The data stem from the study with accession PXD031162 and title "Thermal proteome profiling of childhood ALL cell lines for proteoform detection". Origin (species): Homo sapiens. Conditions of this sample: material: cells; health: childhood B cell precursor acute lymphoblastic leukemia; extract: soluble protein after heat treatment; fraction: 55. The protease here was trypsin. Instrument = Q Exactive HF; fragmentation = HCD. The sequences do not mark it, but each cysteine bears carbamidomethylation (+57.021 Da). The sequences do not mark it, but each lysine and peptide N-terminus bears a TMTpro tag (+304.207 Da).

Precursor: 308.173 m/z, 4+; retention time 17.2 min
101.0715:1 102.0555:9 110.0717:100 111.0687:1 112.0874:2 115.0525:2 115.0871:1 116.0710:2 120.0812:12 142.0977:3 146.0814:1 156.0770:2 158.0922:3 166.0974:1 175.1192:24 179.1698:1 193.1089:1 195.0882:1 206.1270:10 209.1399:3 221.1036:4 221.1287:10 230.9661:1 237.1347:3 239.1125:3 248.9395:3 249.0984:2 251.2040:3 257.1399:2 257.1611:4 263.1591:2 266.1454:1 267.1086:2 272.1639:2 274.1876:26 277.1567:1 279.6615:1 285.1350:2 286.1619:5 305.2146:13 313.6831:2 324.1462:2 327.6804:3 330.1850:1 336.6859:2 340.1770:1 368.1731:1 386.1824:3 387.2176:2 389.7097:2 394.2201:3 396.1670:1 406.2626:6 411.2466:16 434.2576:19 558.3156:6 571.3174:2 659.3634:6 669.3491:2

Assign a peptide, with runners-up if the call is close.
1) EHTFHVR (99%)

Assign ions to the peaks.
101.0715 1 ?
102.0555 9 immonium E
110.0717 100 immonium H
111.0687 1 ?
112.0874 2 immonium R-NH3
115.0525 2 ?
115.0871 1 ?
116.0710 2 ?
120.0812 12 immonium F
142.0977 3 ?
146.0814 1 ?
156.0770 2 ?
158.0922 3 y1-NH3
166.0974 1 ?
175.1192 24 y1
179.1698 1 ?
193.1089 1 ?
195.0882 1 ?
206.1270 10 y3^2
209.1399 3 int(HV-CO)
221.1036 4 int(HT-H2O)
221.1287 10 ?
230.9661 1 ?
237.1347 3 int(HV)
239.1125 3 int(HT)
248.9395 3 ?
249.0984 2 ?
251.2040 3 ?
257.1399 2 int(FH-CO)
257.1611 4 y2-NH3
263.1591 2 ?
266.1454 1 y6^3
267.1086 2 ?
272.1639 2 ?
274.1876 26 y2
277.1567 1 b2-H2O^2
279.6615 1 y4^2
285.1350 2 int(FH)
286.1619 5 b2^2
305.2146 13 tag ion
313.6831 2 ?
324.1462 2 ?
327.6804 3 b3-H2O^2
330.1850 1 y5^2
336.6859 2 b3^2
340.1770 1 ?
368.1731 1 int(HTF-H2O)
386.1824 3 int(HTF)
387.2176 2 ?
389.7097 2 y6-H2O^2
394.2201 3 y3-NH3
396.1670 1 ?
406.2626 6 a1
411.2466 16 y3
434.2576 19 b1
558.3156 6 y4
571.3174 2 b2
659.3634 6 y5
669.3491 2 ?

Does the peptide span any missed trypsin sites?
None present.

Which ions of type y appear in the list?
y1, y2, y3, y4, y5 and y6.

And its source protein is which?
Glycine--tRNA ligase (GARS1, P41250), residues 590 to 596.